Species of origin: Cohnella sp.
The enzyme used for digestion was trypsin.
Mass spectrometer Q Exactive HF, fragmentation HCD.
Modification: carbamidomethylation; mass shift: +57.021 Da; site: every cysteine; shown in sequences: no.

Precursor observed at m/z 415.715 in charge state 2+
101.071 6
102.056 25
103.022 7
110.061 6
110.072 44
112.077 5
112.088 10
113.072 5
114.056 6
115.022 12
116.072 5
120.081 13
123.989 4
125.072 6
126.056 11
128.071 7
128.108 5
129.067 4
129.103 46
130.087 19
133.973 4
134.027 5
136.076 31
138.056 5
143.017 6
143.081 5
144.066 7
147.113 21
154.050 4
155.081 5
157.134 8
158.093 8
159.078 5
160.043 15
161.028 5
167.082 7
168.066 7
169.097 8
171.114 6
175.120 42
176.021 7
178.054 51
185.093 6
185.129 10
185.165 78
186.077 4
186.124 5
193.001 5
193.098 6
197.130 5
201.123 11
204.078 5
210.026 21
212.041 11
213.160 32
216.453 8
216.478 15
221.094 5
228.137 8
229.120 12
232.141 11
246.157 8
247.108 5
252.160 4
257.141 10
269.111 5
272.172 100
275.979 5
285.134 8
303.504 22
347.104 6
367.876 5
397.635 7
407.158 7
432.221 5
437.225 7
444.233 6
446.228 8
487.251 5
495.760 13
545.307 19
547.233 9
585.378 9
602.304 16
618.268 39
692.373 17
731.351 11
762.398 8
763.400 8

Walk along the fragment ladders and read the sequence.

Neutral precursor mass: 829.415 Da, from m/z 415.715 at charge 2+.

The y ladder begins at 19.018 (water plus a proton) and is read from the C-terminus:
y1 175.120: +156.102 = R
y2 272.172: +97.052 = P
y4 547.233: +275.061 = a gap that may be C(+57.02) + D (this step gives no order)
y5 618.268: +71.035 = A
y6 731.351: +113.083 = L/I
Gap between the last y ion and the whole peptide (MH+): 99.07 = V

b ladder (N-terminus first), start = proton (1.007):
b2 213.160: +212.153 = a gap that may be L/I + V (this step gives no order)
b4 444.233: +231.073 = a gap that may be A + C(+57.02) (this step gives no order)
Step from the last b ion to MH+ less water: 368.18 = a gap that this step does not resolve

Joining the ladders at b 444.233 and y 547.233: 160.04 = C(+57.02)
Joining the ladders at b 444.233 and y 272.172: 115.02 = D

The match is VLACDPR (calculated mass 829.412 Da). Note that the steps do not separate L from I.

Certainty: 98%
Fragment matches:
272.17 → y2
185.17 → a2
175.12 → y1
618.27 → y5
213.16 → b2
731.35 → y6
112.09 → immonium R-17
547.23 → y4
158.09 → y1-17
347.10 → ACD internal
444.23 → b4